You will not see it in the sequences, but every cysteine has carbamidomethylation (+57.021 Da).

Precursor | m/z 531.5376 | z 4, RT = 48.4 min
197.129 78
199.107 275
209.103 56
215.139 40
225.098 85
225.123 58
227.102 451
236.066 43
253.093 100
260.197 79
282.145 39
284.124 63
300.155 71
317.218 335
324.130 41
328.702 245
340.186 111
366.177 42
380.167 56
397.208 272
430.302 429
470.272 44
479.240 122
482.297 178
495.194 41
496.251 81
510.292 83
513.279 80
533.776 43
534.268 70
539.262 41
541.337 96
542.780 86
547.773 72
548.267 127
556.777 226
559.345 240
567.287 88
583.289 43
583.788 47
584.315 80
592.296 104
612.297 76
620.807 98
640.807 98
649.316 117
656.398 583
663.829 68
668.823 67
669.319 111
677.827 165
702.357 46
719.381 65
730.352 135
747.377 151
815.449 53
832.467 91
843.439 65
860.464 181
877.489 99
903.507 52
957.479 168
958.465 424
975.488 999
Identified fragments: 260.197 = y2 | 317.218 = y3 | 430.302 = y4 | 559.345 = y5 | 656.398 = y6 | 328.702 = y6²⁺ | 513.279 = b4 | 584.315 = b5 | 747.377 = b6 | 860.464 = b7 | 975.488 = b8 | 556.777 = b9²⁺ | 592.296 = b10²⁺ | 620.807 = b11²⁺ | 649.316 = b12²⁺ | 677.827 = b13²⁺ | 541.337 = y5-H2O | 225.123 = b2-NH3 | 496.251 = b4-NH3 | 567.287 = b5-NH3 | 730.352 = b6-NH3 | 843.439 = b7-NH3 | 957.479 = b8-H2O | 958.465 = b8-NH3 | 479.240 = b8-H2O²⁺ | 547.773 = b9-H2O²⁺ | 548.267 = b9-NH3²⁺ | 583.289 = b10-H2O²⁺ | 583.788 = b10-NH3²⁺ | 612.297 = b11-NH3²⁺ | 640.807 = b12-NH3²⁺ | 668.823 = b13-H2O²⁺ | 669.319 = b13-NH3²⁺ | 719.381 = a6 | 832.467 = a7 | 199.107 = internal PE-CO | 209.103 = internal HA | 225.098 = internal DH-CO | 227.102 = internal PE | 253.093 = internal DH | 282.145 = internal EIG-H2O | 300.155 = internal EIG | 324.130 = internal DHA | 340.186 = internal IPE | 366.177 = internal IDH | 397.208 = internal GIPE | 510.292 = internal PEIGI
Interpretation: QLRDAYIDHAGGGIPEIGIK [99%]
Molecular formula: C94H151N27O29
Calculated monoisotopic mass: 2122.1171 Da
Precursor error: +2.0 ppm
Share of listed intensity explained: 88%
Taxon: Leishmania mexicana
Observed mass: 2122.121 Da
Order taken from the database: Q1-D4, I19-K20

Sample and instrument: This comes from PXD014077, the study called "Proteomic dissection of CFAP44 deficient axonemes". Sample species: Leishmania mexicana MHOM/GT/2001/U1103. Peptides were generated by digestion with trypsin. Measured on Q Exactive (HCD).